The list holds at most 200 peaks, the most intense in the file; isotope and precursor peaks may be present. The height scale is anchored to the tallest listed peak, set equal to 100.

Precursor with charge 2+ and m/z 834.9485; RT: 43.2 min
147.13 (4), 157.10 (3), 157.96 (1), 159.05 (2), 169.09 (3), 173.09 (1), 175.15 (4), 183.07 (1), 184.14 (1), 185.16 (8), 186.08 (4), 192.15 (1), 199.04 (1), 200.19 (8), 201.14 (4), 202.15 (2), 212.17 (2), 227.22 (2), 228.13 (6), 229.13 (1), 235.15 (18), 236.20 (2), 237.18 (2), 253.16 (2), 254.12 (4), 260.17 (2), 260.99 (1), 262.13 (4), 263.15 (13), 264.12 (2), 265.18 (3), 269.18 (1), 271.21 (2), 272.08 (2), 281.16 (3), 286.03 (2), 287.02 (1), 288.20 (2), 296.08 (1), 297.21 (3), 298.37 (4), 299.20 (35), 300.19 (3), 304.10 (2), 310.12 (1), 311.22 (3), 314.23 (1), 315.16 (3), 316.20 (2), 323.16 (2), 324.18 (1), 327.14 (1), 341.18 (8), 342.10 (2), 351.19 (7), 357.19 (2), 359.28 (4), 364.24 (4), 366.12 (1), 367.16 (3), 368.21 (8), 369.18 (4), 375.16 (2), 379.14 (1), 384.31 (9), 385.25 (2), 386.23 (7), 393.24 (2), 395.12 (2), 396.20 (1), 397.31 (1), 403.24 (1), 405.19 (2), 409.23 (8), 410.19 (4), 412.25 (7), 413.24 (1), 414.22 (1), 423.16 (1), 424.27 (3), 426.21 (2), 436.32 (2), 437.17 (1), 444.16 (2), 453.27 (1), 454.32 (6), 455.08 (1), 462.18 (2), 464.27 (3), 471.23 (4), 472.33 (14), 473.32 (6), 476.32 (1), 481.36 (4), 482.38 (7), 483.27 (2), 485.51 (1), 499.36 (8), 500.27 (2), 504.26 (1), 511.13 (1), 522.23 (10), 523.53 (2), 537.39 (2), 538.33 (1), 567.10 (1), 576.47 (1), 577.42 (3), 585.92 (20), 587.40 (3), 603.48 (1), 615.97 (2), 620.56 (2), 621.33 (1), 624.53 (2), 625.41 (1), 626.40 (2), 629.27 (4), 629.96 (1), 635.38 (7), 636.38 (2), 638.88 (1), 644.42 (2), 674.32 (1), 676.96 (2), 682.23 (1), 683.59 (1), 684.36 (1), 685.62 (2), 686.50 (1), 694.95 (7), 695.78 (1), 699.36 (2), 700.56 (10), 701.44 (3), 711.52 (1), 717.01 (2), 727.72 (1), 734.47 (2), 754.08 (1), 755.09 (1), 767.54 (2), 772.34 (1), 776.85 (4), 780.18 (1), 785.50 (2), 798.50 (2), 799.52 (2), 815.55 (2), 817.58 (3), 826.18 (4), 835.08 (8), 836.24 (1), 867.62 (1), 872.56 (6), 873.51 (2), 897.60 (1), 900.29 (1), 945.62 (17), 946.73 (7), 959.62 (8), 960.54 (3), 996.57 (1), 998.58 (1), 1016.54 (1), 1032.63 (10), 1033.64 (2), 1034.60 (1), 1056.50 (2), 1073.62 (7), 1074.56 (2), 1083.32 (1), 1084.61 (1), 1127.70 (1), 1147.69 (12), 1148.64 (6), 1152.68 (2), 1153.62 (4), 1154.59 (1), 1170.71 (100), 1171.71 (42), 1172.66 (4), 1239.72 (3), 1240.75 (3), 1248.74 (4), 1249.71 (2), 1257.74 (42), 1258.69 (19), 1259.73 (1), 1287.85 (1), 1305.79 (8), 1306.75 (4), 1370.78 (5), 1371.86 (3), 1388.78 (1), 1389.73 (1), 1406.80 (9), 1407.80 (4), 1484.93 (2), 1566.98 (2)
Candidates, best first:
#1 LANLSPNSGDLDLALR | almost certain, 99%
PTMs: none | Molecular formula: C71H121N21O25 | Calculated mass: 1667.8842 Da | Precursor mass error: -1.1 ppm | Bonds covered: 12 of 15 | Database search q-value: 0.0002 | Taxon: Ruminiclostridium cellulolyticum
Peak labels:
  1170.71 y11
  1171.71 y11 isotope
  1257.74 y12
  299.20 b3
  585.92 y11^2+
  1258.69 y12 isotope
  472.33 y4
  700.56 y6
  384.31 a4
  341.18 y3-H2O
  185.16 b2
  959.62 y9
  499.36 b5
  482.38 b5-NH3
  412.25 b4
  1073.62 y10
  872.56 y8
  454.32 y4-H2O
  473.32 y4 isotope
  1370.78 y13
  175.15 y1
  1153.62 y11-NH3
  359.28 y3
  481.36 b5-H2O
  587.40 y5
  701.44 y6 isotope
  960.54 y9 isotope
  1239.72 y12-H2O
  1371.86 y13 isotope
  281.16 b3-H2O
  1074.56 y10 isotope
  1484.93 y14
  873.51 y8 isotope
  483.27 b5-NH3 isotope
  500.27 b5 isotope
  1154.59 y11-NH3 isotope
  413.24 b4 isotope

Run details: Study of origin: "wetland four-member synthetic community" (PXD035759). Proteolytic enzyme: trypsin. Spectra were acquired by HCD fragmentation; the instrument was LTQ Orbitrap Elite. Fragments were measured at unit resolution, so match them within 0.5 m/z.